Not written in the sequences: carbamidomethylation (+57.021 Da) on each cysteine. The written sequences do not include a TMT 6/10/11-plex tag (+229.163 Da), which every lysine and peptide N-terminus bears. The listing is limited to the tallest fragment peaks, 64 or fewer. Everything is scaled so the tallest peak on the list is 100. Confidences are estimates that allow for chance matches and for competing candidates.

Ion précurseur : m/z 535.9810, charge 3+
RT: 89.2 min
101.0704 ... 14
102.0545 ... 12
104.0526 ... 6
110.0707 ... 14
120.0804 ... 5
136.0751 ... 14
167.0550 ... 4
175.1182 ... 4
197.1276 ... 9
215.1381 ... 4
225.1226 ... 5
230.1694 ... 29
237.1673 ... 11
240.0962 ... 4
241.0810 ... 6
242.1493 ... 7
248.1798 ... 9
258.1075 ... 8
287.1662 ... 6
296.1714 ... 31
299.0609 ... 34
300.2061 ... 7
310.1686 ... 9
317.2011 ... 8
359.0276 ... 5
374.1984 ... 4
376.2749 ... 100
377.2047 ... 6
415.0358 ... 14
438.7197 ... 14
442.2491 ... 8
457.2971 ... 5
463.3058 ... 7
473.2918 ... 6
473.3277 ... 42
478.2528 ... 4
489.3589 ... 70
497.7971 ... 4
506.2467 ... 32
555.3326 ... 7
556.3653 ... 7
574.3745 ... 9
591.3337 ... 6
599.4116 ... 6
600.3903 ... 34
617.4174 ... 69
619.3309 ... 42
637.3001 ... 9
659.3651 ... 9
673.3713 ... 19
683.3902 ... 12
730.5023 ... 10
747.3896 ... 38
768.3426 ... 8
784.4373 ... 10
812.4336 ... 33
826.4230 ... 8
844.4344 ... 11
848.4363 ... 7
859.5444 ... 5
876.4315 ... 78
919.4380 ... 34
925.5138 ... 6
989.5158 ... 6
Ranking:
- M(ox)EIQEIQLK [uncertain]
- M(ox)ELQEIQLK [uncertain]
Mass alone cannot separate the I and L versions.
Precursor neutral mass: 1604.921 Da
Peak assignments (top candidate): imm. Q = 101.0704, imm. E = 102.0545, imm. M = 104.0526, cleaved tag = 230.1694, int QE-H2O = 240.0962, int IQ = 242.1493, int QE = 258.1075, y(1) = 376.2749, b(1) = 377.2047, b(2)-CH4SO = 442.2491, a(2) = 478.2528, y(2) = 489.3589, b(2) = 506.2467, b(3)-CH4SO = 555.3326, a(3) = 591.3337, y(3)-NH3 = 600.3903, y(3) = 617.4174, b(3) = 619.3309, b(4)-CH4SO = 683.3902, y(4) = 730.5023, b(4) = 747.3896, b(5)-CH4SO = 812.4336, a(5) = 848.4363, y(5) = 859.5444, b(5) = 876.4315, b(6)-CH4SO = 925.5138, b(6) = 989.5158

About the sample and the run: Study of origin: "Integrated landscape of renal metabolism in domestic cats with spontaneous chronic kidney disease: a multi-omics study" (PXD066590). Sampled organism(s): Felis catus. Cleavage enzyme: trypsin. Instrument of acquisition: Orbitrap Fusion Lumos.